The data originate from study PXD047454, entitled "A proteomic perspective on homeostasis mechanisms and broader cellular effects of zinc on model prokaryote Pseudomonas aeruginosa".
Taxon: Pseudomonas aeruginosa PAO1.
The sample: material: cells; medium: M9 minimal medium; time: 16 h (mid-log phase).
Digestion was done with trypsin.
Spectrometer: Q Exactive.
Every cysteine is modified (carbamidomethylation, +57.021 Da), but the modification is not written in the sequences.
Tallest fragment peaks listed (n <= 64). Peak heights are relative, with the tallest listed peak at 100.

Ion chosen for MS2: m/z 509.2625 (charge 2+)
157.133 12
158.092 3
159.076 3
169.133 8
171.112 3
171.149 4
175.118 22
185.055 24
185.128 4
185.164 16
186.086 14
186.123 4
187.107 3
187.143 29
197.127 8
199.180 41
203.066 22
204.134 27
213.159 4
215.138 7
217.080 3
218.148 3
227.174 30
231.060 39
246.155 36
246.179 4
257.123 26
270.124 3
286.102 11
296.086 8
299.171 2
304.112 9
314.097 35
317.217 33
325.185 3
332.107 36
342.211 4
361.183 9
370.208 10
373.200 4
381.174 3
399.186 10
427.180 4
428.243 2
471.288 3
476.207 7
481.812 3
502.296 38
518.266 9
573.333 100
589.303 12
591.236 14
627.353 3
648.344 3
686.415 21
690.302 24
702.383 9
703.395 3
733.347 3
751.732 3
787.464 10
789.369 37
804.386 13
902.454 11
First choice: DDTIAGQLGK (confidence 99%)
Formula: C42H72N12O17 | Theoretical neutral mass: 1016.5138 Da | Error: -3.3 ppm | Matched intensity: 55% | Cleavages seen: 6 of 9 | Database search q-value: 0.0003 | Protein's organism: Pseudomonas aeruginosa
Peak annotations:
- y2+, 204.134
- y3+, 317.217
- y5+, 502.296
- y6+, 573.333
- y7+, 686.415
- y8+, 787.464
- b2+, 231.060
- b3+, 332.107
- y2-H2O+, 186.123
- y2-NH3+, 187.107
- b3-H2O+, 314.097
- b4-H2O+, 427.180
- a2+, 203.066
- a3+, 304.112
- internal IA-CO, 157.133
- internal GQ-CO, 158.092
- internal LG, 171.112
- internal IA, 185.128
- internal GQ, 186.086
- internal TI-CO, 187.143
- internal TI-H2O, 197.127
- internal TI, 215.138
- internal DT, 217.080
- internal AGQ, 257.123
- internal GQL, 299.171
- internal IAGQ, 370.208
Another precursor seems to contribute: ILVVDDDAR, 2+, precursor 508.27. Ions: y1+ 175.118, b2+ 227.174, y2+ 246.155, y3+ 361.183, y4+ 476.207, y5+ 591.236, y6+ 690.302, y7+ 789.369, y8+ 902.454